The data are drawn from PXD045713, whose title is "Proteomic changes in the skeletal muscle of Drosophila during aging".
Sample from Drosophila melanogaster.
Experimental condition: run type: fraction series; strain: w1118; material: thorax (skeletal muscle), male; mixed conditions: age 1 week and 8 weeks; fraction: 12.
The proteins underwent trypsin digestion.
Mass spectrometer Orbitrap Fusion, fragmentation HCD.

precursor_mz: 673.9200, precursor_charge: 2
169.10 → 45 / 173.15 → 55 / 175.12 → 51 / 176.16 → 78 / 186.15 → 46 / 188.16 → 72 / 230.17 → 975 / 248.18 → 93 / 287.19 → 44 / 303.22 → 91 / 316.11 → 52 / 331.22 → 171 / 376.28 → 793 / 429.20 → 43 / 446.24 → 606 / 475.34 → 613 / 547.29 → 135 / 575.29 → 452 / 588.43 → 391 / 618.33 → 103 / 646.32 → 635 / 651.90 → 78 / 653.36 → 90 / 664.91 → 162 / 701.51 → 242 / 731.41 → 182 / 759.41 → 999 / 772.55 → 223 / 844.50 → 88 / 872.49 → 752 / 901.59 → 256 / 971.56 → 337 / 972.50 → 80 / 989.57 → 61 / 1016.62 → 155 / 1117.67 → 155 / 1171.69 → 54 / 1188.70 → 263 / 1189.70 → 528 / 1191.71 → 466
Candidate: (tmt)-TDEALIVK(tmt) - 99%
Mods: a TMT 6/10/11-plex tag on the N-terminus and a TMT 6/10/11-plex tag on K8
Precursor mass error: +2.4 ppm
Explained intensity: 79%
Observed mass: 1345.825 Da
What each peak is: 230.17 [tag ion] | 303.22 [a1] | 316.11 [int. DEA] | 331.22 [b1] | 376.28 [y1] | 429.20 [int. DEAL] | 446.24 [b2] | 475.34 [y2] | 547.29 [a3] | 575.29 [b3] | 588.43 [y3] | 618.33 [a4] | 646.32 [b4] | 664.91 [precursor-H2O^2] | 701.51 [y4] | 731.41 [a5] | 759.41 [b5] | 772.55 [y5] | 844.50 [a6] | 872.49 [b6] | 901.59 [y6] | 971.56 [b7] | 1016.62 [y7]